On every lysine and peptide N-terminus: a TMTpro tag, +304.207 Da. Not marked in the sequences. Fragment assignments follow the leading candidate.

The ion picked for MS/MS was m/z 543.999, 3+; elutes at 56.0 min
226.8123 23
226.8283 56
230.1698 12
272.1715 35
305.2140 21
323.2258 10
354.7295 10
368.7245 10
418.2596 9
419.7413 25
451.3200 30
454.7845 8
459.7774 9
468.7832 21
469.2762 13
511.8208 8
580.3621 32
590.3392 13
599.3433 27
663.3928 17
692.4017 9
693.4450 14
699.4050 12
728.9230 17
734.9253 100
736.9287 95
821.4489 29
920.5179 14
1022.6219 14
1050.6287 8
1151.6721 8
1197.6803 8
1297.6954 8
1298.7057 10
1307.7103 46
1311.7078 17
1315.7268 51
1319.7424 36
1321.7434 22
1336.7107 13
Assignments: 451.3200 -> y1 +K; 580.3621 -> y2 +E; 693.4450 -> y3 +I; 419.7413 -> b4++; 469.2762 -> b5++ +V; 1050.6287 -> b6 +I; 590.3392 -> b7++ +E; 692.4017 -> b3-NH3; 821.4489 -> b4-NH3; 920.5179 -> b5-NH3; 305.2140 -> tag ion
Top candidate: FRTEVIEK (confident, 99%)
Chemical formula: C62[13C]14H126N14[15N]4O20
Bond coverage: 4 of 7
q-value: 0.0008
Observed mass: 1628.975 Da
Residues whose order the peaks leave open: F1-E4

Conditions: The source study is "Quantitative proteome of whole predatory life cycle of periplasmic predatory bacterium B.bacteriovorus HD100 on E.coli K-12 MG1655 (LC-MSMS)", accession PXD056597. The sample comes from Bdellovibrio bacteriovorus HD100. Conditions of this sample: strain: HD100 and K-12 MG1655; material: cell pellet; genotype: wild type; medium: Ca/HEPES buffer. Proteolysis: trypsin. Spectrometer: Orbitrap Fusion Lumos.